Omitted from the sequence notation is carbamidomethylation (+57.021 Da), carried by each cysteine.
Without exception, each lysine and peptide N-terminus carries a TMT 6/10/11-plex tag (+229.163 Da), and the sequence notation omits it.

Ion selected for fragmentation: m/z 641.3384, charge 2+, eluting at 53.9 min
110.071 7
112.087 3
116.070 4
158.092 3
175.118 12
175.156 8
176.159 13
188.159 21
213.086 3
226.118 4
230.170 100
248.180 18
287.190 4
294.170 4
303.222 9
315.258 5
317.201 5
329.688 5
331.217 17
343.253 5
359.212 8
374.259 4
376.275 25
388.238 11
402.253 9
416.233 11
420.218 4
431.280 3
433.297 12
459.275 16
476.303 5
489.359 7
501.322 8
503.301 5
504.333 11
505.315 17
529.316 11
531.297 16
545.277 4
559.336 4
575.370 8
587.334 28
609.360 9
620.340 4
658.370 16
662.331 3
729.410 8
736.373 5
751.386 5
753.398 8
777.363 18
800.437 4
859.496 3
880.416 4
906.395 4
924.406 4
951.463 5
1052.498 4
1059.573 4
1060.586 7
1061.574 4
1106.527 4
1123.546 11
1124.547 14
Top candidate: TAEMN(+0.98)EK
Match confidence: very likely
Next best: n/a
Calculated monoisotopic mass: 1280.6688 Da | Error: -5.1 ppm | Explained intensity: 39% | Bonds covered: 6 of 6 | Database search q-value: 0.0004 | Protein match: SWI/SNF-related matrix-associated actin-dependent regulator of chromatin subfamily A member 5 (SMARCA5, O60264) | Position in protein: 685-691 | Species: Homo sapiens | Observed mass: 1280.662 Da
Peak annotations:
110.071 7 unassigned
112.087 3 unassigned
116.070 4 unassigned
158.092 3 unassigned
175.118 12 unassigned
175.156 8 unassigned
176.159 13 unassigned
188.159 21 unassigned
213.086 3 unassigned
226.118 4 unassigned
230.170 100 intact tag
248.180 18 unassigned
287.190 4 unassigned
294.170 4 unassigned
303.222 9 a1
315.258 5 unassigned
317.201 5 unassigned
329.688 5 unassigned
331.217 17 b1
343.253 5 unassigned
359.212 8 unassigned
374.259 4 a2
376.275 25 y1
388.238 11 unassigned
402.253 9 b2
416.233 11 unassigned
420.218 4 unassigned
431.280 3 unassigned
433.297 12 unassigned
459.275 16 unassigned
476.303 5 unassigned
489.359 7 unassigned
501.322 8 unassigned
503.301 5 a3
504.333 11 unassigned
505.315 17 y2
529.316 11 unassigned
531.297 16 b3
545.277 4 unassigned
559.336 4 unassigned
575.370 8 unassigned
587.334 28 unassigned
609.360 9 unassigned
620.340 4 y3
658.370 16 unassigned
662.331 3 b4
729.410 8 unassigned
736.373 5 unassigned
751.386 5 y4
753.398 8 unassigned
777.363 18 b5
800.437 4 unassigned
859.496 3 unassigned
880.416 4 y5
906.395 4 b6
924.406 4 unassigned
951.463 5 y6
1052.498 4 unassigned
1059.573 4 unassigned
1060.586 7 unassigned
1061.574 4 unassigned
1106.527 4 unassigned
1123.546 11 unassigned
1124.547 14 unassigned

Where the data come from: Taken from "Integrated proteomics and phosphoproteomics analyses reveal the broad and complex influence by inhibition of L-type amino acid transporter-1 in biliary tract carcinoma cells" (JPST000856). Species: Homo sapiens. Conditions of this sample: strain: KKU-213; material: biliary tract cancer cells; extract: whole proteome. Peptides were generated by digestion with trypsin. The instrument used was Q Exactive.